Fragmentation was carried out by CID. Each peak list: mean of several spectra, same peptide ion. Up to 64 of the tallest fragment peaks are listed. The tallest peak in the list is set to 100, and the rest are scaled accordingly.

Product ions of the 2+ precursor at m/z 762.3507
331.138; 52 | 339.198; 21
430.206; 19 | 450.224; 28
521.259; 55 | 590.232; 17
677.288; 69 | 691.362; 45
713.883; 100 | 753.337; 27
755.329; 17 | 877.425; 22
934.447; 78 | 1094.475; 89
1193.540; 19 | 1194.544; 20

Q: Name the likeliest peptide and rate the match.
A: GIC[+57.0215]VC[+57.0215]GDAGIATSSR
How sure: firm

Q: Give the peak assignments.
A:
  450.224 y4
  521.259 y5
  691.362 y7
  877.425 y9
  934.447 y10
  1094.475 y11
  1193.540 y12
  677.288 y13++
  331.138 b3
  430.206 b4
  590.232 b5
  753.337 p-H2O++
  1194.544 y12 isotope

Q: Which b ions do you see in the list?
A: b3, b4 and b5.

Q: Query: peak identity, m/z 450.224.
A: m/z 450.224 represents y4, namely the last 4 residues (TSSR), charge 1+.